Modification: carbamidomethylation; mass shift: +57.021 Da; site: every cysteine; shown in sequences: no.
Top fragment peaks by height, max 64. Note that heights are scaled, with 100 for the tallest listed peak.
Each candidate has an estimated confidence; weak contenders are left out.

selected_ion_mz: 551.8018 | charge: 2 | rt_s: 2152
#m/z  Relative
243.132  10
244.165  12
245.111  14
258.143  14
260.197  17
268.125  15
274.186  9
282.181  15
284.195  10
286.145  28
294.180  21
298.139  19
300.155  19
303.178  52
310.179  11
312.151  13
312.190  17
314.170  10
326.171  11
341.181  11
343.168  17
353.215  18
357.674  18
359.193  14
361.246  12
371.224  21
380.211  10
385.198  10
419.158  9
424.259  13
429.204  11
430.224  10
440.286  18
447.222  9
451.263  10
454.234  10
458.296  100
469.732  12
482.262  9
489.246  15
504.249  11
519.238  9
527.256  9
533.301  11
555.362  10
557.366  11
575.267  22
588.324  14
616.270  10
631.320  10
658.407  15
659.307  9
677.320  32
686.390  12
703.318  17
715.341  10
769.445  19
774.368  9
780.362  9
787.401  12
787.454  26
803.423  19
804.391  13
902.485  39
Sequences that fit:
1. DSLETVPTIK (confident)
Modifications: none; Elemental formula: C48H83N11O18; Theoretical neutral mass: 1101.5918 Da; Mass error: -2.5 ppm; Cleavages seen: 6 of 9; Observed mass: 1101.589 Da; Order not shown by the fragments: D1-L3, I9-K10
Annotated peaks: y4 458.296 | y7 787.454 | internal-PTI-H2O 294.180 | y7-H2O 769.445 | b3-H2O 298.139 | y4-H2O 440.286 | internal-PTI 312.190 | y2 260.197 | y6 658.407 | y3 361.246 | y5 557.366

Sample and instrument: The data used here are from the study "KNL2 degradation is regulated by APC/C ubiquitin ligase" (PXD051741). Species of origin: Arabidopsis thaliana. Sample details: extract: IgG bead affinity purification, in-gel tryptic digest. Protein digestion was performed with trypsin. Data were collected on maXis.